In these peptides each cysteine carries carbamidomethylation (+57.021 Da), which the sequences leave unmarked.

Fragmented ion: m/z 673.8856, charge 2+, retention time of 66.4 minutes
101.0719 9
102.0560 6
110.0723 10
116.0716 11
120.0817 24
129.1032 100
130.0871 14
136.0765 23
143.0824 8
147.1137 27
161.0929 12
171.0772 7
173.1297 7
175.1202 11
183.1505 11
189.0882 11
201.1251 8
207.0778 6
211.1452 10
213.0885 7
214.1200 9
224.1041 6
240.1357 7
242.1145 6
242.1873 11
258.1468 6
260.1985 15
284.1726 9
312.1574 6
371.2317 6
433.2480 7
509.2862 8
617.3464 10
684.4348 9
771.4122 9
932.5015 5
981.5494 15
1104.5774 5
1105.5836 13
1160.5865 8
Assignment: IKEEYPDVLIK
Certainty: 0.99
Close rivals: none in contention
Chemical formula: C63H103N13O19 | Bonds covered: 6 of 10 | Species: Candida albicans | Order not fixed by the main ion series: E4-Y5, P6-L9
Annotated peaks: {"102.06": "imm E", "129.10": "y1-H2O", "130.09": "y1-NH3", "136.08": "imm Y", "147.11": "y1", "242.19": "b2", "260.20": "y2", "312.16": "int(PDV)", "371.23": "b3", "617.35": "y10++", "684.43": "y6", "1105.58": "y9"}

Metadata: Species of origin: Candida albicans. Experimental condition: material: isolated mitochondria; extract: FASP trypsin digest. Protease used: trypsin. Setup: LTQ Orbitrap Elite, HCD.